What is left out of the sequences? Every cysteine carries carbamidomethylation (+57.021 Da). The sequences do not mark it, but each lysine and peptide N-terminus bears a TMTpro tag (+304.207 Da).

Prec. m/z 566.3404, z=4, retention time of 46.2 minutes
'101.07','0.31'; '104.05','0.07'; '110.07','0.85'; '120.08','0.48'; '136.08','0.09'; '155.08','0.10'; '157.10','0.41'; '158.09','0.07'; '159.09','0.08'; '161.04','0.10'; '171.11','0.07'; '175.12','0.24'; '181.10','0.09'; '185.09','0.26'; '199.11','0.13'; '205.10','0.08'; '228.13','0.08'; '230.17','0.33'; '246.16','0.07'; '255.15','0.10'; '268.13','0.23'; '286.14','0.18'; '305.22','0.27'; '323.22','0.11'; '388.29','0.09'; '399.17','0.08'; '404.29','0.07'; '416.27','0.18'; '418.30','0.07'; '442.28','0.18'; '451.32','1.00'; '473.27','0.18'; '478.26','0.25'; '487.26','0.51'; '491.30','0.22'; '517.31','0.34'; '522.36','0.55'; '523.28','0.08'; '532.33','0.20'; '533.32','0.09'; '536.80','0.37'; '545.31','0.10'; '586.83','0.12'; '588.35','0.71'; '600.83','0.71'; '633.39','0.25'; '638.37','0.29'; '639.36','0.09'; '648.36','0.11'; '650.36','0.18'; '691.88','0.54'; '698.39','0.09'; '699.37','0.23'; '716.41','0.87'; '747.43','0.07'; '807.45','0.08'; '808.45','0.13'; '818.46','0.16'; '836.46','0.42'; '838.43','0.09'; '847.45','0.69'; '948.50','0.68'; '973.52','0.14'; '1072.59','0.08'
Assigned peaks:
451.32 y1
110.07 immonium H
600.83 b7 2+
522.36 y2
691.88 b9-H2O 2+
487.26 b5 2+
120.08 immonium F
836.46 b4
536.80 b6 2+
101.07 immonium Q
638.37 b2
305.22 cleaved tag
478.26 b5-H2O 2+
633.39 y3-NH3
491.30 b1
650.36 b8 2+
818.46 b4-H2O
973.52 b5
199.11 internal PT
181.10 internal PT-H2O
228.13 internal VQ
1072.59 b6
159.09 immonium W
171.11 internal PT-CO
Likeliest peptide: WFPTHVQVTVLQAK
Confidence: 0.99
Other candidates: none found
Modified residues: only the fixed ones
Formula: C95[13C]14H170N22[15N]4O25
Mass error: +6.3 ppm
Explained intensity: 50%
Source protein: Rab11 family-interacting protein 2 (Rab11fip2, G3XA57)
Protein positions: 10-23
Neutral mass: 2261.332 Da
Residues whose order the peaks leave open: P3-T4, T9-Q12

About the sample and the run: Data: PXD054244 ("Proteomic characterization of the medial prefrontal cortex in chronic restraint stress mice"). In terms of species, the sample is from Mus musculus. The sample: material: medial prefrontal cortex. Protein digestion was performed with trypsin. The experiment used Orbitrap Fusion Lumos as its mass spectrometer.